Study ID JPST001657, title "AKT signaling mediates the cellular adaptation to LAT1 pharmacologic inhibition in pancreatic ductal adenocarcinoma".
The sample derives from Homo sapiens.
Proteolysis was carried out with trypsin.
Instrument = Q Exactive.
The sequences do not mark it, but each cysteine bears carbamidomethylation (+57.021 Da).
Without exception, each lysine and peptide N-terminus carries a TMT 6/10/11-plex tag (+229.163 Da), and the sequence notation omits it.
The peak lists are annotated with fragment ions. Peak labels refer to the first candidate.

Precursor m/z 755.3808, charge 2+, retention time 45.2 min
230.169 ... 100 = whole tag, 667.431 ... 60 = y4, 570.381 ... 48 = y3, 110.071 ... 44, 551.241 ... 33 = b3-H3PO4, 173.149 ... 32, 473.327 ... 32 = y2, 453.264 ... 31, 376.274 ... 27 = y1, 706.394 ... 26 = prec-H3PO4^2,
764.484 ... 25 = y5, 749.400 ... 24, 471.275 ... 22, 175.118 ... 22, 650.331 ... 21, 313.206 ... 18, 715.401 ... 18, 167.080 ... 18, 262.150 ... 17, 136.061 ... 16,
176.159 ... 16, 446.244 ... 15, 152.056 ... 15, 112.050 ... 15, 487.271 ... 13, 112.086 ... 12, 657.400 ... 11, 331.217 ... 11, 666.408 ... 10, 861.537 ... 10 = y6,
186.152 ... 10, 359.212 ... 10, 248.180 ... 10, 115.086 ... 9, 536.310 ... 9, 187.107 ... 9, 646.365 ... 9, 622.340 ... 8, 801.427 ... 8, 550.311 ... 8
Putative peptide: T(+79.97)AS(+79.97)PPPPPK
How sure: confident
Close rivals: none in contention
Modifications: phosphorylation on T1 and phosphorylation on S3 | Molecular formula: C57[13C]8H108N12[15N]2O22P2 | Calculated mass: 1508.7447 Da | Precursor mass error: +1.6 ppm | Intensity explained: 42% | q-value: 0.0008 | From protein: Serine/arginine repetitive matrix protein 1 (SRRM1, Q8IYB3) | Protein positions: 614-622 | Species: Homo sapiens | Order not shown by the fragments: T1-S3